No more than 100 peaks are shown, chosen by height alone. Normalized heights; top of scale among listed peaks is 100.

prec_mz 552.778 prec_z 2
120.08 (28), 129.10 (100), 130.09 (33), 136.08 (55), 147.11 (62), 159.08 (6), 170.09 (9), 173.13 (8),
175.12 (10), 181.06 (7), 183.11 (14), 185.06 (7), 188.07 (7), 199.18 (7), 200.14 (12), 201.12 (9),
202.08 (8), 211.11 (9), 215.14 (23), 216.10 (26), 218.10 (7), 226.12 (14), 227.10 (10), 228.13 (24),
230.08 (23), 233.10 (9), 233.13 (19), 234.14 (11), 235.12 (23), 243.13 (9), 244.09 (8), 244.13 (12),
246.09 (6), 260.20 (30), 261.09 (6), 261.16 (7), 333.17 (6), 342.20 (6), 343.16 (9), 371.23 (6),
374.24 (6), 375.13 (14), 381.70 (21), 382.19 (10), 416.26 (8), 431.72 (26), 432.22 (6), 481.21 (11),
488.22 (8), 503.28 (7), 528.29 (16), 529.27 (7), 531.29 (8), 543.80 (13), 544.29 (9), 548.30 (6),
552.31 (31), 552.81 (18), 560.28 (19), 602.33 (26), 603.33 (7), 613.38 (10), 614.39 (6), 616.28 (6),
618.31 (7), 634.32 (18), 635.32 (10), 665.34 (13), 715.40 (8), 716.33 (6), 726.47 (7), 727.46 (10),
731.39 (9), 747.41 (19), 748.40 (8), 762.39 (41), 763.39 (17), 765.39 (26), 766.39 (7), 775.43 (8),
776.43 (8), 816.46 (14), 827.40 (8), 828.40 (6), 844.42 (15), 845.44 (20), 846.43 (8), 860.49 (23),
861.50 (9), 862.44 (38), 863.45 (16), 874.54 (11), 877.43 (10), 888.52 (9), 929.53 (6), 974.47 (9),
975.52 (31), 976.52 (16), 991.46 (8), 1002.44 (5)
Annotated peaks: y1 at 147.11 | y2 at 234.14 | y4 at 528.29 | y5 at 665.34 | y5^2+ at 333.17 | y6 at 762.39 | y6^2+ at 381.70 | y7 at 877.43 | y8 at 991.46 | b2 at 228.13 | b3 at 343.16 | y1-18 at 129.10 | y1-17 at 130.09 | b2-17 at 211.11 | a2 at 200.14 | internal PHFFS at 616.28 | F immonium at 120.08 | y6 M+1 at 763.39
Peptide call: LNDPHFFSK (99%)
Mods: none
Formula: C52H73N13O14
Theoretical neutral mass: 1103.5400 Da
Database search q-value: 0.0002
Neutral mass: 1103.541 Da

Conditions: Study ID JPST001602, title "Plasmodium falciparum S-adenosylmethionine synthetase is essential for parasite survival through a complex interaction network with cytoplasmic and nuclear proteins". Conditions of this sample: organism: Plasmodium falciparum; strain: NF54; extract: streptavidin pull-down of biotinylated proteins; method: nanoLC-MS/MS Orbitrap Exploris 480 DDA positive mode. The protein sample was treated with trypsin for digestion. The data were collected using HCD fragmentation.